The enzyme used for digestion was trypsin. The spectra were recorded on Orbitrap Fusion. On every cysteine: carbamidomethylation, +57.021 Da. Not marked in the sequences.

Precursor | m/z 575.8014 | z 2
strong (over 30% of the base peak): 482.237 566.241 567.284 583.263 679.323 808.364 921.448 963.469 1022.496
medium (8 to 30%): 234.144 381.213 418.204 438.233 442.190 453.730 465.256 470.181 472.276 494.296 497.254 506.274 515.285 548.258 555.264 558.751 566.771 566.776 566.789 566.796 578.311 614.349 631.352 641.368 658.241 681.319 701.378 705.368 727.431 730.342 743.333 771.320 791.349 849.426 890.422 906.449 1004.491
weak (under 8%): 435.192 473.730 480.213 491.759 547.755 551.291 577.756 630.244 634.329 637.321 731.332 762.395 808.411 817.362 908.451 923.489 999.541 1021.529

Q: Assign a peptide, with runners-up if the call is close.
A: KTIELMMER - 0.99

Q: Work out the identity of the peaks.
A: y8+ at 1022.496; y7+ at 921.448; y6+ at 808.364; y5+ at 679.323; prec-NH3++ at 567.284; y4+ at 566.241; prec-H2O++ at 566.796; b4+ at 472.276; y8-H2O+ at 1004.491
Looks chimeric with: GMGGSMHIFSK [z=2] - y2+ at 234.144; y3+ at 381.213; y4+ at 494.296; y5+ at 631.352; b7+ at 658.241; y6+ at 762.395; b8+ at 771.320; y7+ at 849.426; y8+ at 906.449; y9+ at 963.469